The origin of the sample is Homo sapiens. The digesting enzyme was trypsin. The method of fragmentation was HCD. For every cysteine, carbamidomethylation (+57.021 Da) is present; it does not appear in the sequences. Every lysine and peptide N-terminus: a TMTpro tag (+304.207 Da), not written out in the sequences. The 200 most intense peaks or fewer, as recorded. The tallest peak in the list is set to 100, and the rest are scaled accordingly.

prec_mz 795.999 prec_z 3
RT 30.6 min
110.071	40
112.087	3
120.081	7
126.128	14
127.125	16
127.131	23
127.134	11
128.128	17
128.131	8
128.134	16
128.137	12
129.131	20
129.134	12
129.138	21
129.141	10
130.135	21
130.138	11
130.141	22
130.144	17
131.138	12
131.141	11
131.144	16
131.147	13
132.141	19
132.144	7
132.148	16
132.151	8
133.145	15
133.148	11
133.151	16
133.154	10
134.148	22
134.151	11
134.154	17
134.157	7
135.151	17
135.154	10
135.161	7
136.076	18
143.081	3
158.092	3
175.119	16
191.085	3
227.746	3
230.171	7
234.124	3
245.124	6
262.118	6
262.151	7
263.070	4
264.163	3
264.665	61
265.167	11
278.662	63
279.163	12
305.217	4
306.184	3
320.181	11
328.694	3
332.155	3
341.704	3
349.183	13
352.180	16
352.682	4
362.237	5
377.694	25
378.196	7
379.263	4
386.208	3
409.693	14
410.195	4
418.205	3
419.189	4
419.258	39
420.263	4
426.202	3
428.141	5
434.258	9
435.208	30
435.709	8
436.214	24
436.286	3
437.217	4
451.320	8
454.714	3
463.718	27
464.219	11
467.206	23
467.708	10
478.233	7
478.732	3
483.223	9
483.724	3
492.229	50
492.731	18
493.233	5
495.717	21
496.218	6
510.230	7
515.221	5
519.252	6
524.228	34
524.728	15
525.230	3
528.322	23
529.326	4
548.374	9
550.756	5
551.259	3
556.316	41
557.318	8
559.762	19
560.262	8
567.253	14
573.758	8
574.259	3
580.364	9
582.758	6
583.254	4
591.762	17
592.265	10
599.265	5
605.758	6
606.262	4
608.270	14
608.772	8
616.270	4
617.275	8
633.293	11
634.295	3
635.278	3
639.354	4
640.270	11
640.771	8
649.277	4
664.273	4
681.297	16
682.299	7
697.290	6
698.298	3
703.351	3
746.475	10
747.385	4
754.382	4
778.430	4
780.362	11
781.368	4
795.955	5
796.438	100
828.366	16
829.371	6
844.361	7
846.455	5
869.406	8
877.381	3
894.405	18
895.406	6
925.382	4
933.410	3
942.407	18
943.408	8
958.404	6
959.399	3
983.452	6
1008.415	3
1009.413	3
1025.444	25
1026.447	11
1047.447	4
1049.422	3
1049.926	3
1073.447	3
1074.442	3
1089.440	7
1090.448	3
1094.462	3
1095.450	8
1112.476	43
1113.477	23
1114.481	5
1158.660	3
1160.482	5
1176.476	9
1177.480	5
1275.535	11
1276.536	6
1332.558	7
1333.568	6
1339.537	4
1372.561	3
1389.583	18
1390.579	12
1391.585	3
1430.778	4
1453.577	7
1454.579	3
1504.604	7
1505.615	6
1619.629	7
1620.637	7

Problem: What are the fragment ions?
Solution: 175.119 [y1] | 262.151 [y2] | 349.183 [y3] | 567.253 [y5] | 681.297 [y6] | 828.366 [y7] | 942.407 [y8] | 1089.440 [y9] | 1176.476 [y10] | 1339.537 [y11] | 1453.577 [y13] | 362.237 [b1] | 419.258 [b2] | 556.316 [b3] | 278.662 [b3++] | 703.351 [b4] | 352.180 [b4++] | 409.693 [b5++] | 933.410 [b6] | 467.206 [b6++] | 495.717 [b7++] | 1047.447 [b8] | 524.228 [b8++] | 605.758 [b9++] | 649.277 [b10++] | 158.092 [y1-NH3] | 245.124 [y2-NH3] | 332.155 [y3-NH3] | 418.205 [y4-H2O] | 419.189 [y4-NH3] | 664.273 [y6-NH3] | 925.382 [y8-NH3] | 1025.444 [y9-CH4SO] | 1112.476 [y10-CH4SO] | 1275.535 [y11-CH4SO] | 1332.558 [y12-CH4SO] | 1389.583 [y13-CH4SO] | 1504.604 [y14-CH4SO] | 1619.629 [y15-CH4SO] | 639.354 [b4-CH4SO] | 754.382 [b5-CH4SO] | 869.406 [b6-CH4SO] | 983.452 [b8-CH4SO] | 515.221 [b8-H2O++] | 640.270 [b10-H2O++] | 528.322 [a3] | 234.124 [internal NF-CO] | 262.118 [internal NF] | 263.070 [internal M[Oxidation]D] | 110.071 [H immonium] | 112.087 [R-NH3 immonium] | 120.081 [F immonium] | 136.076 [Y immonium] | 305.217 [tag ion] | 126.128 [reporter] | 127.125 [reporter] | 127.131 [reporter] | 127.134 [reporter] | 128.128 [reporter] | 128.131 [reporter] | 128.134 [reporter] | 128.137 [reporter] | 129.131 [reporter] | 129.134 [reporter] | 129.138 [reporter] | 129.141 [reporter] | 130.135 [reporter] | 130.138 [reporter] | 130.141 [reporter] | 130.144 [reporter] | 131.138 [reporter] | 131.141 [reporter] | 131.144 [reporter] | 131.147 [reporter] | 132.141 [reporter] | 132.144 [reporter] | 132.148 [reporter] | 132.151 [reporter] | 133.145 [reporter] | 133.148 [reporter] | 133.151 [reporter] | 133.154 [reporter] | 134.148 [reporter] | 134.151 [reporter] | 134.154 [reporter] | 134.157 [reporter] | 135.151 [reporter] | 135.154 [reporter] | 135.161 [reporter] | 279.163 [b3++ isotope] | 352.682 [b4++ isotope] | 410.195 [b5++ isotope] | 420.263 [b2 isotope] | 467.708 [b6++ isotope] | 496.218 [b7++ isotope] | 524.728 [b8++ isotope] | 525.230 [b8++ 2nd isotope] | 529.326 [a3 isotope] | 557.318 [b3 isotope] | 606.262 [b9++ isotope] | 640.771 [b10-H2O++ isotope] | 682.299 [y6 isotope] | 829.371 [y7 isotope] | 943.408 [y8 isotope] | 1026.447 [y9-CH4SO isotope] | 1090.448 [y9 isotope] | 1113.477 [y10-CH4SO isotope] | 1114.481 [y10-CH4SO 2nd isotope] | 1177.480 [y10 isotope] | 1276.536 [y11-CH4SO isotope] | 1333.568 [y12-CH4SO isotope] | 1390.579 [y13-CH4SO isotope] | 1391.585 [y13-CH4SO 2nd isotope] | 1454.579 [y13 isotope] | 1505.615 [y14-CH4SO isotope] | 1620.637 [y15-CH4SO isotope]

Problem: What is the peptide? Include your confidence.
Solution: GGHM[Oxidation]DDGGYSM[Oxidation]NFNMSSSR (99%)

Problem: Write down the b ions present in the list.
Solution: b1, b2, b3, b4, b5, b6, b7, b8, b9 and b10.